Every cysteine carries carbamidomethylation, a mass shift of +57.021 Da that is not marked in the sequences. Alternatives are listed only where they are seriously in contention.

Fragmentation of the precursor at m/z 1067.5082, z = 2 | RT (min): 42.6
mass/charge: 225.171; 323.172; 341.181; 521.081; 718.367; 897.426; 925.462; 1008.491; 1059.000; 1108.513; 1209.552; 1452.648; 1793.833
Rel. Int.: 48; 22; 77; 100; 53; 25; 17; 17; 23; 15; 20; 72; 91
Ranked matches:
  KPDPLMGWTTSSDMNGQIR (fairly confident)
Molecular formula: C90H144N26O30S2
Precursor mass error: +1.7 ppm
Explained intensity: 74%
Cleavages seen: 5 of 18
Species: Caulobacter vibrioides
Measured neutral mass: 2133.002 Da
Order not shown by the fragments: K1-D3, P4-M6, G7-W8, T10-D13, M14-R19
Peak annotations: 323.172 [b3-H2O], 341.181 [b3], 718.367 [y6], 897.426 [y16^2+], 925.462 [b8], 1008.491 [b9-H2O], 1059.000 [parent-NH3^2+], 1108.513 [y10], 1209.552 [y11], 1452.648 [y13], 1793.833 [y16]

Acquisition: Biological source: Caulobacter vibrioides. The sample: strain: NA1000 derivative; material: cells; extract: anti-FLAG co-immunoprecipitation after formaldehyde crosslinking. Enzyme used for proteolysis: trypsin. Peptides were fragmented with HCD and the spectra were recorded on Q Exactive Plus.